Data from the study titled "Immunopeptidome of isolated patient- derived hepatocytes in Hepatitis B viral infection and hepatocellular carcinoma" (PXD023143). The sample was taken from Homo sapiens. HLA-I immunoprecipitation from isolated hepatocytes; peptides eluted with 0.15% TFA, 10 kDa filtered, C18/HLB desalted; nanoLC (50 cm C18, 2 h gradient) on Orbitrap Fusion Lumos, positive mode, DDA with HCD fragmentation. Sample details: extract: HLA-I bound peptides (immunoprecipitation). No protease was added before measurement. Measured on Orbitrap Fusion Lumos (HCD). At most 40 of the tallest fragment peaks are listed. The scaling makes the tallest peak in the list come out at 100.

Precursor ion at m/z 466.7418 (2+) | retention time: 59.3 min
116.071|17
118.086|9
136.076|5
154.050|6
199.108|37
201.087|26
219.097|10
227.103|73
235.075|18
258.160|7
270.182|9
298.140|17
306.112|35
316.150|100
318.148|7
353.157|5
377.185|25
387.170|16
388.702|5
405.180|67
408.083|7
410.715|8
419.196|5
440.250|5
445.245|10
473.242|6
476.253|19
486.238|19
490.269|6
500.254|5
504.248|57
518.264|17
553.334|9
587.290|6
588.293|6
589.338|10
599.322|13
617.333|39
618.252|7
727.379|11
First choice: SM[Oxidation]AVVIPEA, high
PTMs: oxidation on M2
Mass error: +0.6 ppm
Explained intensity: 81%
Bond coverage: 6 of 8
Species: Homo sapiens
Marked peaks:
| m/z | ion |
|---|---|
| 199.108 | internal PE-CO |
| 201.087 | y2-H2O |
| 219.097 | y2 |
| 227.103 | internal PE |
| 235.075 | b2 |
| 270.182 | internal AVV |
| 298.140 | y3-H2O |
| 306.112 | b3 |
| 316.150 | y3 |
| 318.148 | internal M[Oxidation]AV |
| 377.185 | a4 |
| 387.170 | b4-H2O |
| 405.180 | b4 |
| 440.250 | b5-CH4SO |
| 476.253 | a5 |
| 486.238 | b5-H2O |
| 504.248 | b5 |
| 553.334 | b6-CH4SO |
| 589.338 | a6 |
| 599.322 | b6-H2O |
| 617.333 | b6 |